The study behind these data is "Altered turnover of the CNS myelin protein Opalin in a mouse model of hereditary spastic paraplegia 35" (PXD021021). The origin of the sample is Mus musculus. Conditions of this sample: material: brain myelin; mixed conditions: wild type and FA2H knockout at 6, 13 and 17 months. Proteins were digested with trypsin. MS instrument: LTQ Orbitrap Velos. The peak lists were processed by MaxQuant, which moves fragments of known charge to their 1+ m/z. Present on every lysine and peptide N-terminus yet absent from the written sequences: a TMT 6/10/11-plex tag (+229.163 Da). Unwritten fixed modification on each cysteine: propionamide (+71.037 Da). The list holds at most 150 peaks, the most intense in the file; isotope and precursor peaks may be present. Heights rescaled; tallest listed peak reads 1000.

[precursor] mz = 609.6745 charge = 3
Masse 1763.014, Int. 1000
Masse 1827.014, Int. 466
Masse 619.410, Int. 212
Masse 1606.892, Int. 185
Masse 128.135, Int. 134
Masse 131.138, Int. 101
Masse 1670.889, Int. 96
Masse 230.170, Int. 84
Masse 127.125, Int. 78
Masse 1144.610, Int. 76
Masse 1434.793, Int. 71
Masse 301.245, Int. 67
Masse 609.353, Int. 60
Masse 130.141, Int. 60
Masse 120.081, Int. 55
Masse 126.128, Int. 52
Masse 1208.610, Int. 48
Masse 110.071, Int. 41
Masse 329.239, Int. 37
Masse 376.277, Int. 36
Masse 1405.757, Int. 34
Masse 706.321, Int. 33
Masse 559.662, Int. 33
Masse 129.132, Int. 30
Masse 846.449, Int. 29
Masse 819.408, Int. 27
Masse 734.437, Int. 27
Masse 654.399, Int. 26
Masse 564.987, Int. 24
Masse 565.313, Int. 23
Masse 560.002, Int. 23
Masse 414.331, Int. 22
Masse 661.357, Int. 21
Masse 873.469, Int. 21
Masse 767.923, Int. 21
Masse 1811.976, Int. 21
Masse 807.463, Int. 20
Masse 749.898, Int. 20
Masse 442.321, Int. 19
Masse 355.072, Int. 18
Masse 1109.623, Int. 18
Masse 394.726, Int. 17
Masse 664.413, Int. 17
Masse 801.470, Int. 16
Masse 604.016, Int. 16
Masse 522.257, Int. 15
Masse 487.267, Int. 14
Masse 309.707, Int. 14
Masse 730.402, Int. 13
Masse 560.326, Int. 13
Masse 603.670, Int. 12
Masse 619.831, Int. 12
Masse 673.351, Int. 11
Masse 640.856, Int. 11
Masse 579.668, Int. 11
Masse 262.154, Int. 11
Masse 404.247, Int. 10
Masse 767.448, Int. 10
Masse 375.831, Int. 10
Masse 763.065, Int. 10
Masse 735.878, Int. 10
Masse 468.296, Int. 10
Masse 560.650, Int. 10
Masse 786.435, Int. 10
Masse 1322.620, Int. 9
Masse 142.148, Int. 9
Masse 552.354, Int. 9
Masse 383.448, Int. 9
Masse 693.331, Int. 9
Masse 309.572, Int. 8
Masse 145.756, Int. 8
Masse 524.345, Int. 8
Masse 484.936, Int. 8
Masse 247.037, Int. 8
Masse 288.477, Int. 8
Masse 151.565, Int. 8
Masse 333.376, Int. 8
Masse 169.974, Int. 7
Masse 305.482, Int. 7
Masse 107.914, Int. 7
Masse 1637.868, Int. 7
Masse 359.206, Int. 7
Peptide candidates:
* VLM[+15.9949]EFVEN[+0.9840]SRK	99%
Mods: oxidation on M3 and deamidation on N8
Formula: C75[13C]8H137N17[15N]2O24S
Theoretical neutral mass: 1826.0014 Da
Precursor error: +0.2 ppm
Intensity explained: 44%
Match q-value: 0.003
Peaks accounted for: 376.277 -> y1, 619.410 -> y3, 734.437 -> y4, 1109.623 -> y7, 619.831 -> y8^2, 749.898 -> y10^2, 329.239 -> b1, 442.321 -> b2, 1208.610 -> b8, 359.206 -> y4-NH3^2, 846.449 -> y5-NH3, 801.470 -> b5-CH4SO, 1144.610 -> b8-CH4SO, 301.245 -> a1, 414.331 -> a2, 603.670 -> prec-H2O^3, 1827.014 -> prec, 120.081 -> F immonium, 230.170 -> intact tag, 126.128 -> tag reporter, 127.125 -> tag reporter, 128.135 -> tag reporter, 129.132 -> tag reporter, 130.141 -> tag reporter, 131.138 -> tag reporter